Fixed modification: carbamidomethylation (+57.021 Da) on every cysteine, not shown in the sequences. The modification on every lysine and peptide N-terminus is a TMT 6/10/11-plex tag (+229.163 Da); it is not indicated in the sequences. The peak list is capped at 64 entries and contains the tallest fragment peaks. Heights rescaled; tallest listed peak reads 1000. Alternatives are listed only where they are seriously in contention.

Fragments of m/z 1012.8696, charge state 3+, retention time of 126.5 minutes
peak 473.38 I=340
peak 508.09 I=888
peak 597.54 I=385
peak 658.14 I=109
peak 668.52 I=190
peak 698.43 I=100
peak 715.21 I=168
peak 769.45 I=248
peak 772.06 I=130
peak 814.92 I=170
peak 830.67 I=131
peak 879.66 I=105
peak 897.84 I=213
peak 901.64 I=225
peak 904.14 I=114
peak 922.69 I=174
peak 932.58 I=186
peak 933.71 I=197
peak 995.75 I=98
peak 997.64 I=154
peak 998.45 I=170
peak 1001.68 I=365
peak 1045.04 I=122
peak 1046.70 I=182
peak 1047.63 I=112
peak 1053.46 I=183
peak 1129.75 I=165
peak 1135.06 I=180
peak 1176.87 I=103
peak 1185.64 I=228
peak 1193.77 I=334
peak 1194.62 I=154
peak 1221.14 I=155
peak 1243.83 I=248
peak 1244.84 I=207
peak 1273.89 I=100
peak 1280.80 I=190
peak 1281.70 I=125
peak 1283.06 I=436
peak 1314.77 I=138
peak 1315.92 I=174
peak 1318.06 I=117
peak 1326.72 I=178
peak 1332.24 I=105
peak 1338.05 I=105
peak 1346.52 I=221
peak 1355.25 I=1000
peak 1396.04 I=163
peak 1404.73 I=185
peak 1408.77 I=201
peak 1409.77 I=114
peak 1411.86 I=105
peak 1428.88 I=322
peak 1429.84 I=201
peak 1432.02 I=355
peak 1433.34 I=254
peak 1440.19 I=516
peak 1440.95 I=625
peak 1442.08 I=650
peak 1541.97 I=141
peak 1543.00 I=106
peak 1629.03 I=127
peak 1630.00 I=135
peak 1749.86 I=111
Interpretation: VGPNATYNFSQSLNANDLANSRPK
Confidence: near certain, 99%
Alternatives: none found
Modifications: only the fixed ones
Chemical formula: C126[13C]8H212N36[15N]2O42
Mass error: +1.3 ppm
Explained intensity: 52%
Bonds covered: 17 of 23
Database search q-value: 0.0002
Taxon: Homo sapiens
Residues whose order the peaks leave open: V1-N4, N20-R22, P23-K24
Fragment matches:
* 473.38 = y2+
* 830.67 = y5+
* 901.64 = y6+
* 508.09 = y7++
* 1129.75 = y8+
* 1243.83 = y9+
* 1314.77 = y10+
* 658.14 = y10++
* 1428.88 = y11+
* 715.21 = y11++
* 1541.97 = y12+
* 1629.03 = y13+
* 922.69 = y15++
* 1053.46 = y17++
* 1135.06 = y18++
* 597.54 = b4+
* 668.52 = b5+
* 769.45 = b6+
* 932.58 = b7+
* 1046.70 = b8+
* 1193.77 = b9+
* 1280.80 = b10+
* 1408.77 = b11+
* 1283.06 = b22++
* 1411.86 = y11-NH3+
* 1273.89 = b22-H2O++
* 897.84 = b15++ or y23-H2O+++
* 1047.63 = b8+ isotope
* 1194.62 = b9+ isotope
* 1244.84 = y9+ isotope
* 1281.70 = b10+ isotope
* 1409.77 = b11+ isotope
* 1429.84 = y11+ isotope
* 1543.00 = y12+ isotope
* 1630.00 = y13+ isotope

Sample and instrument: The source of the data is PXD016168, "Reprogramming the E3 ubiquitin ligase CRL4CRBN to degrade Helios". The sample derives from Homo sapiens. The protease used was trypsin. MS/MS on Orbitrap Fusion Lumos, fragmentation by CID. Expect fragment mass errors of up to 0.5 m/z.